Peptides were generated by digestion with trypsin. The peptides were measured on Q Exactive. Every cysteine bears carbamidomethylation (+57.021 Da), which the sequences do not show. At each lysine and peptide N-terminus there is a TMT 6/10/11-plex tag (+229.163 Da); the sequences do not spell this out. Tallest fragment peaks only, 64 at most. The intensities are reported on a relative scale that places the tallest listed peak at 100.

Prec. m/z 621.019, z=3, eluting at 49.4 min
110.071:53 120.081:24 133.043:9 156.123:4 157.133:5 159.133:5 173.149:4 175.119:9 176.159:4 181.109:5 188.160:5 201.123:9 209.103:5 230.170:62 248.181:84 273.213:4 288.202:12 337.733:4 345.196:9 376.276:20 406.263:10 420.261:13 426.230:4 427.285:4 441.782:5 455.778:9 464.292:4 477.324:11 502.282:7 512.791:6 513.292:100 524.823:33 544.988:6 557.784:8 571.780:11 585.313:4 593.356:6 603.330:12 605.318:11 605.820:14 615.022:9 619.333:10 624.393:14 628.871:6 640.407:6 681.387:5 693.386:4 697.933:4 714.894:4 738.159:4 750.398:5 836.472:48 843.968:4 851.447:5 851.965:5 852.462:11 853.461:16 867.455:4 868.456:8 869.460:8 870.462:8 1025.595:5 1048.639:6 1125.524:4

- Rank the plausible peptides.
  DKHADPDFTK
Estimated confidence: 0.99

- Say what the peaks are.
  immonium H (110.071), immonium F (120.081), int HA-CO (181.109), int HA (209.103), tag ion (230.170), b1 (345.196), y1 (376.276), b3 2+ (420.261), b4 2+ (455.778), y2 (477.324), b5 2+ (513.292), precursor-H2O 3+ (615.022), b7 2+ (619.333), y3 (624.393), int KHAD (681.387), y5 (836.472)

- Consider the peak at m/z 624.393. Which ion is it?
  Peak m/z 624.393 -> y3: the last 3 residues (FTK), charge 1+.

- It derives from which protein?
  Inter-alpha-trypsin inhibitor heavy chain 2 (ITIH2, A0AAA9RW75), residues 645 to 654.